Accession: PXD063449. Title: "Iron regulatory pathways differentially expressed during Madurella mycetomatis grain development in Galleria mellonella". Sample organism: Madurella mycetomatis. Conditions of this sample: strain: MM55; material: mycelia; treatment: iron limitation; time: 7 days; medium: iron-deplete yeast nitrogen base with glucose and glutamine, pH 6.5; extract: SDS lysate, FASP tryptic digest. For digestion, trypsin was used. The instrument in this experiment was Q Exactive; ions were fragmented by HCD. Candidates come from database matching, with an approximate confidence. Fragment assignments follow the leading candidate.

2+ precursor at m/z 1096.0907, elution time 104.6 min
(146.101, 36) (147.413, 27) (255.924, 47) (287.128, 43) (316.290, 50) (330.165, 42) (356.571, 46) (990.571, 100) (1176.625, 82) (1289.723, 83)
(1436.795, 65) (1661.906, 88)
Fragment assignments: 990.571 (y10+) | 1176.625 (y12+) | 1289.723 (y13+) | 1436.795 (y14+) | 1661.906 (y16+) | 330.165 (b3+)
Likeliest peptide: LDTISPQFLADFISVGAIGAR 90%
Modified residues: none | Formula: C100H159N25O30 | Calculated mass: 2190.1685 Da | Precursor mass error: -0.7 ppm | Matched intensity: 65% | Cleavages seen: 6 of 20 | Organism: Madurella mycetomatis | Neutral mass: 2190.167 Da | Stretches of unproven order: L1-T3, I4-S5, P6-Q7, A10-D11, F12-R21